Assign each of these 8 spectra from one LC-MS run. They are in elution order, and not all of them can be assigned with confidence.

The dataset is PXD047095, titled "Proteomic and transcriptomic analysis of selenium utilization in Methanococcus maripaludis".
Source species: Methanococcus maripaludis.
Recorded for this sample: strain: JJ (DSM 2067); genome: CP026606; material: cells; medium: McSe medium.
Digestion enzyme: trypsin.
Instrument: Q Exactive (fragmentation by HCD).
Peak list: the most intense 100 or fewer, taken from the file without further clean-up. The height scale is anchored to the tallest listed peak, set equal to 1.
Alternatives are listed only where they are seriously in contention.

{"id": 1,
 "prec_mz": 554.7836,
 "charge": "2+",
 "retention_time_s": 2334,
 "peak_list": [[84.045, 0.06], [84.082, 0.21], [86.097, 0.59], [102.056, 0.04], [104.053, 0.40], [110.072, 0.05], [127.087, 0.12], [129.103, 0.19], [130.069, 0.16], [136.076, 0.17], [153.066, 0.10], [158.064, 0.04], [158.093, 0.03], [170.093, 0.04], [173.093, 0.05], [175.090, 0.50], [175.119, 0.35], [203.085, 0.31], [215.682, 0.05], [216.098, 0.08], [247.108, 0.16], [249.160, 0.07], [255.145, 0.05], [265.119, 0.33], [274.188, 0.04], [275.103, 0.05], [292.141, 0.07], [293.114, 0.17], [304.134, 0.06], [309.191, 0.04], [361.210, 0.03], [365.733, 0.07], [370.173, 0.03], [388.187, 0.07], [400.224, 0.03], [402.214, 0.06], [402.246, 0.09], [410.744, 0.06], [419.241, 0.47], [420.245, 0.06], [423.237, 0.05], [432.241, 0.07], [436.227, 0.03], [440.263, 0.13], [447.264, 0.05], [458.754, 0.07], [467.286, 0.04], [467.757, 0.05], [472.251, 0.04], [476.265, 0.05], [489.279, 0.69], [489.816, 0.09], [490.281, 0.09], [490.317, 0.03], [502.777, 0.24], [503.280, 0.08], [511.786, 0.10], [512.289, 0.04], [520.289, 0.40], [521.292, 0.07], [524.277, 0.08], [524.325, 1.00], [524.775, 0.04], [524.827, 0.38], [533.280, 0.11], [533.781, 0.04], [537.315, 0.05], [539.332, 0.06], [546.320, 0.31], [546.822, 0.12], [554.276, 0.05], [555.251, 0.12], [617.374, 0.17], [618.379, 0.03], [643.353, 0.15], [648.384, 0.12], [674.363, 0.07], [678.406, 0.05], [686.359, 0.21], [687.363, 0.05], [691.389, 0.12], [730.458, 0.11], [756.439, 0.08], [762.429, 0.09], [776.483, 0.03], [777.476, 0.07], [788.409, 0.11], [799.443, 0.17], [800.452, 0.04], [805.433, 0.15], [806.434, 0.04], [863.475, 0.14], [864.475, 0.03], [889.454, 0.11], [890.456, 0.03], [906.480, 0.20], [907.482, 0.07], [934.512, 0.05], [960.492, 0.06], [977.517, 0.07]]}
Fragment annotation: 175.119 = y1 | 419.241 = y3 | 520.289 = y4 | 691.389 = y5 | 805.433 = y6 | 906.480 = y7 | 977.517 = y8 | 203.085 = b2 | 304.134 = b3 | 158.093 = y1-NH3 | 402.214 = y3-NH3 | 674.363 = y5-NH3 | 788.409 = y6-NH3 | 889.454 = y7-NH3 | 960.492 = y8-NH3 | 175.090 = a2 | 104.053 = imm. M | 420.245 = y3 13C | 521.292 = y4 13C | 806.434 = y6 13C | 890.456 = y7-NH3 13C | 907.482 = y7 13C
Rank 1: MATNK(carb)TPFR - 0.90
PTMs: carbamylation on K5
Chemical formula: C47H77N15O14S
Precursor error: +2.8 ppm
Bond coverage: 7 of 8
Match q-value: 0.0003

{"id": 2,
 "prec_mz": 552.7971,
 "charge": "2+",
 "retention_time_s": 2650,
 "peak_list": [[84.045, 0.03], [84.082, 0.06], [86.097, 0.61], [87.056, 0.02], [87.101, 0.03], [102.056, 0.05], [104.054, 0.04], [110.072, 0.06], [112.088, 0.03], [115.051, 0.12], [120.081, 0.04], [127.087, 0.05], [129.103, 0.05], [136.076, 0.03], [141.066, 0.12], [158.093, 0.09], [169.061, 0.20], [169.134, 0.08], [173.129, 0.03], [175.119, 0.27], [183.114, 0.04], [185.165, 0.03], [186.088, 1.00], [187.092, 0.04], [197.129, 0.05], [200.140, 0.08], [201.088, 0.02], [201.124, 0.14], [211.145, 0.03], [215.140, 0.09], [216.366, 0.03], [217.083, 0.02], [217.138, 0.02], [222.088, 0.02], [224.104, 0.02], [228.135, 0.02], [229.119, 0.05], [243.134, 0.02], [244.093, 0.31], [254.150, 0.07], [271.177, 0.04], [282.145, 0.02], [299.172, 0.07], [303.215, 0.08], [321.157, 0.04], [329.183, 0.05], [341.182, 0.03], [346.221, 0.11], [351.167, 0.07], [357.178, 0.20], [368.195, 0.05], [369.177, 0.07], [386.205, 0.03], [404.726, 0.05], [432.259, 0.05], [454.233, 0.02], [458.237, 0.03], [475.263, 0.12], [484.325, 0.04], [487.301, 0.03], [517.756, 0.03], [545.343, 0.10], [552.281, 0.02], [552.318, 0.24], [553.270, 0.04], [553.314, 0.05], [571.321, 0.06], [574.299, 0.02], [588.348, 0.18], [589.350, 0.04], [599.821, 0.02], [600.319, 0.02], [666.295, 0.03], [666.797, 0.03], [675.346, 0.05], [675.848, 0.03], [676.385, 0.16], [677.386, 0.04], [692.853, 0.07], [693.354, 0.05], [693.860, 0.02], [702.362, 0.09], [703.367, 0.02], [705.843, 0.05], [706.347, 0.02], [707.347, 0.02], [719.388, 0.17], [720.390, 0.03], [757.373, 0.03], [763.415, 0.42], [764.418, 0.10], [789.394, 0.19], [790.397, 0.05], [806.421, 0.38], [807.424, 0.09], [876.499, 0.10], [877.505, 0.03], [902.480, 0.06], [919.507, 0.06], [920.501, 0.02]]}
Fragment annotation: 175.119 = y1 | 346.221 = y2 | 475.263 = y3 | 588.348 = y4 | 719.388 = y5 | 806.421 = y6 | 919.507 = y7 | 186.088 = b2 | 299.172 = b3 | 386.205 = b4 | 458.237 = y3-NH3 | 571.321 = y4-NH3 | 702.362 = y5-NH3 | 789.394 = y6-NH3 | 902.480 = y7-NH3 | 169.061 = b2-NH3 | 282.145 = b3-NH3 | 368.195 = b4-H2O | 369.177 = b4-NH3 | 158.093 = a2 | 271.177 = a3 | 173.129 = int IS-CO | 183.114 = int IS-H2O | 200.140 = int NI-CO | 201.124 = int IS | 215.140 = int IE-CO | 228.135 = int NI | 243.134 = int IE | 84.045 = imm. E-H2O | 86.097 = imm. L/I | 87.056 = imm. N | 102.056 = imm. E | 104.054 = imm. M | 112.088 = imm. R-NH3 | 87.101 = imm. L/I 13C | 187.092 = b2 13C | 589.350 = y4 13C | 703.367 = y5-NH3 13C | 720.390 = y5 13C | 790.397 = y6-NH3 13C | 807.424 = y6 13C
Rank 1: ANISMIEK(carb)R - 0.90
PTMs: carbamylation on K8
Chemical formula: C45H81N15O15S
Precursor error: +3.5 ppm
Bond coverage: 7 of 8
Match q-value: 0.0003
From protein: Putative transcriptional regulatory protein MMP0086 (MMP0086, Q6M132)
Location: 34-42
Protein's organism: Methanococcus maripaludis

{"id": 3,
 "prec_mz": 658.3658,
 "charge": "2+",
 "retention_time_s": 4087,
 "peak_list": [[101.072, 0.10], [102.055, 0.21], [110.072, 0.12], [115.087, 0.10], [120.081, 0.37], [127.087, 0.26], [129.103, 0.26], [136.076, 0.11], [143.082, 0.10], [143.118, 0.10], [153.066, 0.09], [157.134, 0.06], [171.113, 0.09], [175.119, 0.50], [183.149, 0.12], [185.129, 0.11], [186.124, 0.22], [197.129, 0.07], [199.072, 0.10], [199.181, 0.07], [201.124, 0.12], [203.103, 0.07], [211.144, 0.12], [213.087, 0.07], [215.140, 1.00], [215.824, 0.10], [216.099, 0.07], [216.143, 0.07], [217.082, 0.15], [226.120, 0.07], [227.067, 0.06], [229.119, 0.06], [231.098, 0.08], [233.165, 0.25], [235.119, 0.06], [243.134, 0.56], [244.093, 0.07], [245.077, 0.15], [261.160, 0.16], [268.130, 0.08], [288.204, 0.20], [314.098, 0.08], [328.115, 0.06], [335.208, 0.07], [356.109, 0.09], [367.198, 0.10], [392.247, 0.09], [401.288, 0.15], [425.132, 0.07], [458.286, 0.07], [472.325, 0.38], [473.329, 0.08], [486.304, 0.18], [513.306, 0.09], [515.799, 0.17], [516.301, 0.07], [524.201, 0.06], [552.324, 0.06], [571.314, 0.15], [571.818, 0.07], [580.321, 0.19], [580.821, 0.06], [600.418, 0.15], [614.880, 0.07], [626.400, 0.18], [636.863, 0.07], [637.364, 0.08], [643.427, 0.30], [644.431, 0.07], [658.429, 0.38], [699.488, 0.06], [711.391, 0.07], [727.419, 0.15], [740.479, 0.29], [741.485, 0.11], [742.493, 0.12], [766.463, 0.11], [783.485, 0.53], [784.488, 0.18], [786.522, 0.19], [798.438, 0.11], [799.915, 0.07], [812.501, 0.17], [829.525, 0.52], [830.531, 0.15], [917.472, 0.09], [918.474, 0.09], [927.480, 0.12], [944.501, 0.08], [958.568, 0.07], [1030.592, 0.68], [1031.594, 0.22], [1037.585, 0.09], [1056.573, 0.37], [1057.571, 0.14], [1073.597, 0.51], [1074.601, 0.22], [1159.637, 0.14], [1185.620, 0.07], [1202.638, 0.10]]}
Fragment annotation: none made
Rank 1: no peptide assigned

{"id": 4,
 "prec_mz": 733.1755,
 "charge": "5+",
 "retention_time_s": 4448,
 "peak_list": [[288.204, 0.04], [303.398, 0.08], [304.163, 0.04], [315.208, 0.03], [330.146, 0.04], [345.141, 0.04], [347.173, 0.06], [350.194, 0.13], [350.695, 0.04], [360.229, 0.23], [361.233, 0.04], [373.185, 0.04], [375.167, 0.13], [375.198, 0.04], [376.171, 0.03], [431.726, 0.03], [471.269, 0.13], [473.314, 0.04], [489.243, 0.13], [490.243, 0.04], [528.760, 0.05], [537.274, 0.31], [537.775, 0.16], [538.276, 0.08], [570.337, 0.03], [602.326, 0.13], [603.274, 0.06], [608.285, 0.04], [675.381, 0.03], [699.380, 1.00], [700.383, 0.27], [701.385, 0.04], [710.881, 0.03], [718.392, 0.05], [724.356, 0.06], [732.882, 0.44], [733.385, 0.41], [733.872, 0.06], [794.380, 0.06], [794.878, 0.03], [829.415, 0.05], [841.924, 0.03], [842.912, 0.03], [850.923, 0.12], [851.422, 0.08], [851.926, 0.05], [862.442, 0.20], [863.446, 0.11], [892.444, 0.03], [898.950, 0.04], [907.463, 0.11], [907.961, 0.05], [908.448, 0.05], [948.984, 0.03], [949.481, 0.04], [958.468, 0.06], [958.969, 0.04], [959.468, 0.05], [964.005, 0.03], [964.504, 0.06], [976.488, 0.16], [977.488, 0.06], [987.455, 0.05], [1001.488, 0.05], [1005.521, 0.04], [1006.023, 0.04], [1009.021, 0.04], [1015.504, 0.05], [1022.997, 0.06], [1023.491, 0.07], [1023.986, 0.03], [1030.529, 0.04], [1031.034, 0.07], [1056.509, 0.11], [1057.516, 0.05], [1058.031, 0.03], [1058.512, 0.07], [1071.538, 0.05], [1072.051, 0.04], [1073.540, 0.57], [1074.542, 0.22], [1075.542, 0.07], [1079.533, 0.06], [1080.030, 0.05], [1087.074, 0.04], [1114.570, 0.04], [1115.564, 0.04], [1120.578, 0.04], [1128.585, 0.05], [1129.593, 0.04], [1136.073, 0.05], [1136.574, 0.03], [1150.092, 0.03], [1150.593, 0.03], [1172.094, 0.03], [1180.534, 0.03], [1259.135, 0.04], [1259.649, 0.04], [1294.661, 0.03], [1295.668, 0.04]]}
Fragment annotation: 304.163 = y2 | 375.198 = y3 | 489.243 = y4 | 602.326 = y5 | 699.380 = y6 | 350.194 = y6^2+ | 862.442 = y7 | 431.726 = y7^2+ | 976.488 = y8 | 1073.540 = y9 | 537.274 = y9^2+ | 958.468 = y25^3+ | 360.229 = b3 | 473.314 = b4 | 1031.034 = b18^2+ | 1056.509 = y9-NH3 | 528.760 = y9-NH3^2+ | 345.141 = int TNE | 375.167 = int PNY | 675.381 = int PHDVLI | 350.695 = y6^2+ 13C | 361.233 = b3 13C | 376.171 = int PNY 13C | 490.243 = y4 13C | 537.775 = y9^2+ 13C | 538.276 = y9^2+ 13C2 | 700.383 = y6 13C | 701.385 = y6 13C2 | 863.446 = y7 13C | 977.488 = y8 13C | 1057.516 = y9-NH3 13C | 1058.512 = y9-NH3 13C2 | 1074.542 = y9 13C | 1075.542 = y9 13C2
Rank 1: FVIITQSGQKE(co2)SHPHDVLITNEAPNYPINAER - 0.25; alternatively FVIITQSGQKESHPHDVLITNE(co2)APNYPINAER - 0.05; alternatively something else - 0.70
The site of the modification is ambiguous.

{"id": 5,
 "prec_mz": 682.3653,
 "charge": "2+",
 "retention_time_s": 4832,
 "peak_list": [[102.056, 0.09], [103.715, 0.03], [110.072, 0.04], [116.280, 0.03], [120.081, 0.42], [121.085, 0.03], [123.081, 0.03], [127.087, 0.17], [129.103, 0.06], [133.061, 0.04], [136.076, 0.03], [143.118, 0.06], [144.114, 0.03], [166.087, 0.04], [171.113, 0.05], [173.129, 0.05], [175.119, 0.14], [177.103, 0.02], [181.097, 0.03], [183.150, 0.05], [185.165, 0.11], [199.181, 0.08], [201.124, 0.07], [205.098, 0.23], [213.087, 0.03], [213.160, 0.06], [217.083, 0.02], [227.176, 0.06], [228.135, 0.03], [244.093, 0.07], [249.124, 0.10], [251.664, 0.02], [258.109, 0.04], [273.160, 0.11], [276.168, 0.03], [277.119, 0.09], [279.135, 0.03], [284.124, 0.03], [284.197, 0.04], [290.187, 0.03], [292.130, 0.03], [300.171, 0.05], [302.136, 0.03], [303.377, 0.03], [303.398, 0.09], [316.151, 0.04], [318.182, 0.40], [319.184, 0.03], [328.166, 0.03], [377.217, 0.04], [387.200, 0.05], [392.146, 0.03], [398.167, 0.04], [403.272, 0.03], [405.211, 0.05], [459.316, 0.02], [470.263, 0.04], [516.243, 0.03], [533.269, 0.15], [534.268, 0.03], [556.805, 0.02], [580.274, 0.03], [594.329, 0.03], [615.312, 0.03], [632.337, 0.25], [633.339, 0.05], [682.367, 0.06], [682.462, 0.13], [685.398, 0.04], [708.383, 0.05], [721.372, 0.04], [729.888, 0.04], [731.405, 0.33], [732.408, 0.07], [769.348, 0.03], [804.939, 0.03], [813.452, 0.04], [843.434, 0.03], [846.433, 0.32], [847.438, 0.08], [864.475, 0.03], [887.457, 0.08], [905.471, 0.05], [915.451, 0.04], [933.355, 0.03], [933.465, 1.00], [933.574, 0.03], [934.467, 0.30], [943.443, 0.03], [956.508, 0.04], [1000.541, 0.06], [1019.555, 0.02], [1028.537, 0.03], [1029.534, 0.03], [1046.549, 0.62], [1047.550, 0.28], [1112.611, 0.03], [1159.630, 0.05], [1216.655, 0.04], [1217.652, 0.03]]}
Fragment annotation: 175.119 = y1 | 276.168 = y2 | 405.211 = y3 | 533.269 = y4 | 632.337 = y5 | 731.405 = y6 | 846.433 = y7 | 933.465 = y8 | 1046.549 = y9 | 1159.630 = y10 | 1216.655 = y11 | 205.098 = b2 | 318.182 = b3 | 387.200 = y3-H2O | 516.243 = y4-NH3 | 915.451 = y8-H2O | 1028.537 = y9-H2O | 300.171 = b3-H2O | 615.312 = b6-H2O | 813.452 = b8-H2O | 177.103 = a2 | 290.187 = a3 | 682.367 = precursor^2+ | 143.118 = int GI-CO | 171.113 = int GI | 173.129 = int LS-CO | 199.181 = int IL-CO | 201.124 = int LS | 227.176 = int IL | 228.135 = int VQ | 258.109 = int QT(fo) | 284.124 = int SDV-H2O | 284.197 = int GIL | 302.136 = int SDV | 316.151 = int LSD | 120.081 = imm. F | 121.085 = imm. F 13C | 319.184 = b3 13C | 534.268 = y4 13C | 633.339 = y5 13C | 732.408 = y6 13C | 847.438 = y7 13C | 934.467 = y8 13C | 1029.534 = y9-H2O 13C | 1047.550 = y9 13C | 1217.652 = y11 13C
Rank 1: FGILSDVVQT(fo)TR - 0.85; alternatively FGILSDVVQTT(fo)R - 0.05
The site of the modification is ambiguous.
PTMs: formylation on T10
Chemical formula: C60H98N16O20
Precursor error: +1.3 ppm
Bond coverage: 11 of 11
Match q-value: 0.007

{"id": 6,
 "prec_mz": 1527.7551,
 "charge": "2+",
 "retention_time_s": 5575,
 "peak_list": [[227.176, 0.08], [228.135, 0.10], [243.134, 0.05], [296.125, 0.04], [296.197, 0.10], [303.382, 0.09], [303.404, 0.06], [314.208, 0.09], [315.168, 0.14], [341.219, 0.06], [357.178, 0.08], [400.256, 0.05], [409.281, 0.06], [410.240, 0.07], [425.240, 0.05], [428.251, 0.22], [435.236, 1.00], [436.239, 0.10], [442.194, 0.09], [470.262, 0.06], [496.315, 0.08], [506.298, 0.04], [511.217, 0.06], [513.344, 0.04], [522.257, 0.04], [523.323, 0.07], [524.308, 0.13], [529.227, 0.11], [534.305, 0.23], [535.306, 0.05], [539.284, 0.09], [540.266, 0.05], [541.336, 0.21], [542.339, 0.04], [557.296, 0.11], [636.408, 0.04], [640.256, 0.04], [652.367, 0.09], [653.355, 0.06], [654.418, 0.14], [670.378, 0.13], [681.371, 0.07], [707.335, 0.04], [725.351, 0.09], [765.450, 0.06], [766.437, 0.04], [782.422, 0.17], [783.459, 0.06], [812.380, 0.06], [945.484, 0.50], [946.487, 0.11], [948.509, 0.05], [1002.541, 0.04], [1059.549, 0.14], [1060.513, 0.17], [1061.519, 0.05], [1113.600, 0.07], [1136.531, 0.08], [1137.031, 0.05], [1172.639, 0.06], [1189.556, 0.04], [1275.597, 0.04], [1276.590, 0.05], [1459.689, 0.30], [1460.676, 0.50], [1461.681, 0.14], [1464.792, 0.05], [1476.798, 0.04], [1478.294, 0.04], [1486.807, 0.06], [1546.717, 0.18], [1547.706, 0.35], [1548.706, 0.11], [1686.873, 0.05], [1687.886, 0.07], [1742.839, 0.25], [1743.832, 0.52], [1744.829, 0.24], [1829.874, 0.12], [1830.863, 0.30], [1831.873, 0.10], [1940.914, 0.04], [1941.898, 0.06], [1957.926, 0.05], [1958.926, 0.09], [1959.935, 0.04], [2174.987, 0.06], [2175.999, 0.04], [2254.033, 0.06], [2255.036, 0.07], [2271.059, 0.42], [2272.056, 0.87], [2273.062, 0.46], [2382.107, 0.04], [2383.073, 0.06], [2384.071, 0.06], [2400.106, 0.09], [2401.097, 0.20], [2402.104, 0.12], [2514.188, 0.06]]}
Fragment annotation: 435.236 = y3 | 534.305 = y4 | 681.371 = y5 | 782.422 = y6 | 945.484 = y7 | 1060.513 = y8 | 1189.556 = y9 | 1276.590 = y10 | 1460.676 = y12 | 1547.706 = y13 | 1743.832 = y15 | 1830.863 = y16 | 1958.926 = y17 | 2174.987 = y19 | 2272.056 = y20 | 1136.531 = y20^2+ | 2401.097 = y21 | 2514.188 = y22 | 227.176 = b2 | 314.208 = b3 | 541.336 = b5 | 654.418 = b6 | 783.459 = b7 | 1940.914 = y17-H2O | 1941.898 = y17-NH3 | 2254.033 = y20-H2O | 2383.073 = y21-H2O | 296.197 = b3-H2O | 409.281 = b4-H2O | 523.323 = b5-H2O | 524.308 = b5-NH3 | 636.408 = b6-H2O | 765.450 = b7-H2O | 766.437 = b7-NH3 | 513.344 = a5 | 228.135 = int LN | 243.134 = int IE | 315.168 = int SLN | 341.219 = int LNI | 357.178 = int NIE | 428.251 = int ISLN | 442.194 = int PSEQ | 470.262 = int LNIE | 529.227 = int PSEQS | 436.239 = y3 13C | 535.306 = y4 13C | 542.339 = b5 13C | 946.487 = y7 13C | 1061.519 = y8 13C | 1137.031 = y20^2+ 13C | 1461.681 = y12 13C | 1548.706 = y13 13C | 1744.829 = y15 13C | 1831.873 = y16 13C | 1959.935 = y17 13C | 2175.999 = y19 13C | 2255.036 = y20-H2O 13C | 2273.062 = y20 13C | 2384.071 = y21-H2O 13C | 2402.104 = y21 13C
Rank 1: IISLNIEPSEQSPVSPSSEN(deam)YTFVPYR - 0.99
PTMs: deamidation on N20
Chemical formula: C137H208N32O47
Precursor error: +2.8 ppm
Bond coverage: 19 of 26
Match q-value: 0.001
From protein: PRC-barrel domain protein (HNP85_000620, A0A2L1C826)
Location: 36-62
Protein's organism: Methanococcus maripaludis

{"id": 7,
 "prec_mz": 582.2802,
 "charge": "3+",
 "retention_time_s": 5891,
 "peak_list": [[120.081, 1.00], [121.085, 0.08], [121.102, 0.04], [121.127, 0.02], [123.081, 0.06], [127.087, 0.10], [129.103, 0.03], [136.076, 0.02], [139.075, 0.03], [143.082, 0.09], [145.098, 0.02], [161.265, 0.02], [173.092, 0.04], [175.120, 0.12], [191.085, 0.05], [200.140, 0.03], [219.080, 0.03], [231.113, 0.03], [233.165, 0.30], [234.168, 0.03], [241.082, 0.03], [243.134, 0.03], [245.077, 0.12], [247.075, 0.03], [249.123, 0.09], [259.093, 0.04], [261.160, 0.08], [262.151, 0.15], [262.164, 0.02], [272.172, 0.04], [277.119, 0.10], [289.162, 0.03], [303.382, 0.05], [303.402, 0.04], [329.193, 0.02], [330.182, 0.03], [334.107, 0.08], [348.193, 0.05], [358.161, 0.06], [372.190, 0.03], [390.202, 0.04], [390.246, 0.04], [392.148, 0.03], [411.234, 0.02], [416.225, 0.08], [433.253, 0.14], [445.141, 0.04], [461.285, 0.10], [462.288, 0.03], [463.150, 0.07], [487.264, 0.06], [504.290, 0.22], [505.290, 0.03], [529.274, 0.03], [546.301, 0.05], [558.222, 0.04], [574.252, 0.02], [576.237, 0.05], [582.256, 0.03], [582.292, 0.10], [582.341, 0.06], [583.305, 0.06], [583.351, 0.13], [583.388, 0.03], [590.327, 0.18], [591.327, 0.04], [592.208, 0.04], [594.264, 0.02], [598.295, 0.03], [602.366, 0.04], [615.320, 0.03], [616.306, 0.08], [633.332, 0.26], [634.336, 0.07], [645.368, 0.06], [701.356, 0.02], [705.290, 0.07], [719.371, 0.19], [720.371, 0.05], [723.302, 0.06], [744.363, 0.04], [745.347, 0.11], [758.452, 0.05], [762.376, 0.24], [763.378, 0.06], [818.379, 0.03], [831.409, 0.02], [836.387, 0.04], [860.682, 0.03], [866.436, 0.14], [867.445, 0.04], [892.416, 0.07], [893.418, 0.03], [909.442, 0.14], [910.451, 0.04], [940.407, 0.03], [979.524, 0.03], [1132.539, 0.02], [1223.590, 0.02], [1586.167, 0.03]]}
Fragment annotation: 175.120 = y1 | 262.151 = y2 | 433.253 = y3 | 504.290 = y4 | 633.332 = y5 | 762.376 = y6 | 909.442 = y7 | 261.160 = b2 | 348.193 = b3 | 594.264 = b5 | 723.302 = b6 | 836.387 = b7 | 416.225 = y3-NH3 | 487.264 = y4-NH3 | 615.320 = y5-H2O | 616.306 = y5-NH3 | 744.363 = y6-H2O | 745.347 = y6-NH3 | 892.416 = y7-NH3 | 330.182 = b3-H2O | 705.290 = b6-H2O | 818.379 = b7-H2O | 233.165 = a2 | 191.085 = int SM-CO | 219.080 = int SM | 241.082 = int EE-H2O | 243.134 = int EL | 245.077 = int DE | 247.075 = int MD | 249.123 = int FE-CO | 259.093 = int EE | 277.119 = int FE | 334.107 = int SMD | 358.161 = int DEL | 372.190 = int EAK(carb) | 390.202 = int ELF | 463.150 = int SMDE | 120.081 = imm. F | 121.085 = imm. F 13C | 234.168 = a2 13C | 262.164 = b2 13C | 505.290 = y4 13C | 634.336 = y5 13C | 763.378 = y6 13C | 893.418 = y7-NH3 13C | 910.451 = y7 13C
Rank 1: FISMDELFEEAK(carb)SR - 0.90
PTMs: carbamylation on K12
Chemical formula: C76H117N19O26S
Precursor error: +2.9 ppm
Bond coverage: 11 of 13
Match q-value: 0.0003
From protein: Arginine--tRNA ligase (argS, Q6LYG5)
Location: 378-391
Protein's organism: Methanococcus maripaludis

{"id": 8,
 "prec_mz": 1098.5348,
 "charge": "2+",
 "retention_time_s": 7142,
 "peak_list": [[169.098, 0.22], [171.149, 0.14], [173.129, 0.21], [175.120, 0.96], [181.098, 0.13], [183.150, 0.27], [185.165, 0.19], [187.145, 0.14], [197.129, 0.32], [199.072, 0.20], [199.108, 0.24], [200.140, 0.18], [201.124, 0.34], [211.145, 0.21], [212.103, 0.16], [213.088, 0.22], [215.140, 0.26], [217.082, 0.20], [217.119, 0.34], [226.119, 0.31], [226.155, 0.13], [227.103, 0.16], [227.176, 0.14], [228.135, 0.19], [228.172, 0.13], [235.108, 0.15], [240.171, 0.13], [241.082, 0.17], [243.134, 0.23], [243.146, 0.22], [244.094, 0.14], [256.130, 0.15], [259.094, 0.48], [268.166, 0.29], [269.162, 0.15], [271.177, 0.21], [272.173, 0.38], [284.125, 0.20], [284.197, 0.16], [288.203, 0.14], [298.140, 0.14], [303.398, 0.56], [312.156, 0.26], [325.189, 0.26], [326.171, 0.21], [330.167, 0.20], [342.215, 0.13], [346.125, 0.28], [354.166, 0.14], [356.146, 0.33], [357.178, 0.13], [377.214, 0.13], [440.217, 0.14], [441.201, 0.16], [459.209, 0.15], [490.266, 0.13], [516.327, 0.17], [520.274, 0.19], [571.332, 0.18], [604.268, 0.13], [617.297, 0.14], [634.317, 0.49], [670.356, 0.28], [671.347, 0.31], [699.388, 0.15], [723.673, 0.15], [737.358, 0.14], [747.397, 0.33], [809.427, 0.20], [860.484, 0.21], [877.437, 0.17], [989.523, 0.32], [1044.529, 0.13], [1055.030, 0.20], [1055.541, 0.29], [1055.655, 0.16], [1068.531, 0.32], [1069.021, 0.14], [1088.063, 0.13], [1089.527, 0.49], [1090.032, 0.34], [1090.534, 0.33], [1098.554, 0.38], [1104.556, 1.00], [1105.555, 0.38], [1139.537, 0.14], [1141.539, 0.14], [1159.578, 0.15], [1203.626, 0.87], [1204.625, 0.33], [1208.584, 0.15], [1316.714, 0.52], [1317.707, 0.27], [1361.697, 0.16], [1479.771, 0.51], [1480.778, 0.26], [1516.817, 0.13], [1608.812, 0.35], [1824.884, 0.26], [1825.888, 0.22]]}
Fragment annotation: 175.120 = y1 | 377.214 = y3 | 520.274 = y4 | 634.317 = y5 | 747.397 = y6 | 860.484 = y7 | 989.523 = y8 | 1104.556 = y9 | 1203.626 = y10 | 1316.714 = y11 | 1479.771 = y12 | 1608.812 = y13 | 1824.884 = y15 | 259.094 = b2 | 459.209 = b4 | 617.297 = y5-NH3 | 241.082 = b2-H2O | 354.166 = b3-H2O | 441.201 = b4-H2O | 1089.527 = precursor-H2O^2+ | 312.156 = int EIS-H2O | 330.167 = int EIS | 346.125 = int SEE | 1090.032 = precursor-H2O^2+ 13C | 1090.534 = precursor-H2O^2+ 13C2 | 1105.555 = y9 13C | 1204.625 = y10 13C | 1317.707 = y11 13C | 1480.778 = y12 13C | 1825.888 = y15 13C
Rank 1: EEISEEYLVDEIINE(me)TTR - 0.90
PTMs: methylation on E15
Chemical formula: C94H150N22O38
Precursor error: +3.1 ppm
Bond coverage: 15 of 17
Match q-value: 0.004